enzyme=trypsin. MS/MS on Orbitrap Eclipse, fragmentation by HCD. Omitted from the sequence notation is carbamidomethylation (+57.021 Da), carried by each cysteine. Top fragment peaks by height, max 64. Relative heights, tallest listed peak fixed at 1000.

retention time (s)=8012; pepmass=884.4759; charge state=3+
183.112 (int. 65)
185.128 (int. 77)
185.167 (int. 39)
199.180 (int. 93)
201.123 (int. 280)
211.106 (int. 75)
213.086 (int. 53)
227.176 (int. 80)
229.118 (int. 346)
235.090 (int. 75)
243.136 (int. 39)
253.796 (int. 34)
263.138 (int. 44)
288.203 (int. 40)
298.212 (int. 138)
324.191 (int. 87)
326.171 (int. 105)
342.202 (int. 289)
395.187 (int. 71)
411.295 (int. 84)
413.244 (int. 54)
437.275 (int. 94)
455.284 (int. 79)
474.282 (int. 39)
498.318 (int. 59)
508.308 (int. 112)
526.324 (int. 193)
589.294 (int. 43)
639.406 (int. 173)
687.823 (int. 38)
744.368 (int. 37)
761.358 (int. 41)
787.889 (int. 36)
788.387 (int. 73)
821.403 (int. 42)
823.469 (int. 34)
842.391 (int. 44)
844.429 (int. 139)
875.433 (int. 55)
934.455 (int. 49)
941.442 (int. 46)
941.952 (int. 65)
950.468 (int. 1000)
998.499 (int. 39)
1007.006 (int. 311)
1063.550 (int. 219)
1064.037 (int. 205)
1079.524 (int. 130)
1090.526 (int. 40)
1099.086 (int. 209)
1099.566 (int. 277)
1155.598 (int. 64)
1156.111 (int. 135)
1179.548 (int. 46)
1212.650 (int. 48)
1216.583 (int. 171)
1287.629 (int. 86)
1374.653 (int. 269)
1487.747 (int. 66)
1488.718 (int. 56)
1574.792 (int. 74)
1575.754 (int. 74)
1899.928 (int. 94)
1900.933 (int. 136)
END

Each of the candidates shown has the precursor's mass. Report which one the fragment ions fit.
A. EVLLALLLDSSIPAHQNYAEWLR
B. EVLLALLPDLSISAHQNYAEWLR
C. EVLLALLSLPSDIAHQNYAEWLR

Result: B, EVLLALLPDLSISAHQNYAEWLR.

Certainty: very strong
Labelled peaks: {"internal-LA": 185.128, "internal-LL-28": 199.180, "a2": 201.123, "b2-18": 211.106, "internal-PD": 213.086, "internal-LL": 227.176, "b2": 229.118, "y2": 288.203, "internal-LLA": 298.212, "b3-18": 324.191, "internal-LPD": 326.171, "b3": 342.202, "internal-LLAL": 411.295, "b4-18": 437.275, "b4": 455.284, "y3": 474.282, "b5-18": 508.308, "b5": 526.324, "b6": 639.406, "y11^2": 687.823, "y12^2": 744.368, "y13^2": 787.889, "y14^2": 844.429, "y7-17": 934.455, "y16-17^2": 941.952, "y16^2": 950.468, "y17-17^2": 998.499, "y17^2": 1007.006, "y18^2": 1063.550, "y8": 1079.524, "y19^2": 1099.086, "y20^2": 1155.598, "y9": 1216.583, "y10": 1287.629, "y11": 1374.653, "y12": 1487.747, "y13": 1574.792, "y16": 1899.928, "y16 isotope": 1900.933}